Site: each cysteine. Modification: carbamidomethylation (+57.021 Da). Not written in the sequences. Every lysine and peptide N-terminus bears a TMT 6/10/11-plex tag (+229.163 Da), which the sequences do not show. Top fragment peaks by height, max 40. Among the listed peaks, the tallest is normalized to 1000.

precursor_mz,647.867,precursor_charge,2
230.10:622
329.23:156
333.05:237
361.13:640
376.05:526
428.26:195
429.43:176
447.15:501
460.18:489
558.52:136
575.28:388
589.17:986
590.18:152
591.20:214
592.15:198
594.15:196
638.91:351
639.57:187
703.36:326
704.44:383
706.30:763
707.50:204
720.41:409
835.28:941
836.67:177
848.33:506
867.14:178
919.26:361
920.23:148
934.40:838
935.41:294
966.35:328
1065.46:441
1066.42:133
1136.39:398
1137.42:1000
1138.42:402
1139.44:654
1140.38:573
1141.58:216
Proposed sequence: MVEMQAK (0.99)
Elemental formula: C50[13C]8H101N11[15N]2O15S2
Theoretical neutral mass: 1293.7191 Da
Bond coverage: 6 of 6
Source protein: Kinesin-like protein KIF3A (Kif3a, P28741)
Species: Mus musculus
Residues the ladder does not order: none
Marked peaks: a1 (333.05) | b1 (361.13) | y1 (376.05) | y2 (447.15) | b2 (460.18) | y3 (575.28) | b3 (589.17) | b3 isotope (590.18) | parent-H2O++ (638.91) | parent-NH3++ (639.57) | y4 (706.30) | y4 isotope (707.50) | y5 (835.28) | b5 (848.33) | b6 (919.26) | b6 isotope (920.23) | y6 (934.40) | y6 isotope (935.41)

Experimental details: The study covers Homo sapiens and Mus musculus. Urea lysis, reduction/alkylation, methanol-chloroform precipitation, LysC/trypsin digestion, TMT10-plex labelling, basic-pH reversed-phase fractionation (12 fractions), nanoLC C18 with SPS-MS3 on an Orbitrap Fusion. The proteins underwent trypsin digestion. Method used for fragmentation: CID. Fragment tolerance: 0.5 m/z.